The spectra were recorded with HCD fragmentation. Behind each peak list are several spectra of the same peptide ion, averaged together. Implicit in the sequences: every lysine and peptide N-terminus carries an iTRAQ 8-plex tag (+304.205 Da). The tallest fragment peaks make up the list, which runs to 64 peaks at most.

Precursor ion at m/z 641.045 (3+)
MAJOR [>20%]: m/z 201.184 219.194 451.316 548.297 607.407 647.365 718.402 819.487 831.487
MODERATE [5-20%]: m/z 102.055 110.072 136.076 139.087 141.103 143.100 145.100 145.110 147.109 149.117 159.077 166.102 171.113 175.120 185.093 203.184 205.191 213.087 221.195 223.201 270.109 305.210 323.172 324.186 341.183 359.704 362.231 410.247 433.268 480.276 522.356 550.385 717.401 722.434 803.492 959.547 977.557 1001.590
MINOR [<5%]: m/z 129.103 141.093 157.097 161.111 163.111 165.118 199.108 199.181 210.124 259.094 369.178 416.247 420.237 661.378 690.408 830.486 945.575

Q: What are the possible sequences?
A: {"GADVALIGTPDGVK": "99%"}

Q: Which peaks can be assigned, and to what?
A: internal GV-CO at 129.103 | internal GV at 157.097 | internal GT at 159.077 | internal VA at 171.113 | internal PD-CO at 185.093 | internal TP at 199.108 | internal PD at 213.087 | internal PDG at 270.109 | intact tag at 305.210 | b1 at 362.231 | internal PDGV at 369.178 | y5²⁺ at 410.247 | b2 at 433.268 | y1 at 451.316 | y7-H2O²⁺ at 480.276 | b3 at 548.297 | y2 at 550.385 | y3 at 607.407 | b4 at 647.365 | a5 at 690.408 | b5 at 718.402 | y4 at 722.434 | a6 at 803.492 | y5 at 819.487 | b6 at 831.487 | y7-H2O at 959.547 | y7 at 977.557 | b8 at 1001.590

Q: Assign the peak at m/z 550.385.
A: m/z 550.385 is labelled y2, which refers to the last 2 residues (VK), charge 1+.

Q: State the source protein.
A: Ribose-5-phosphate isomerase A (rpiA, P0A7Z0), residues 202 to 215.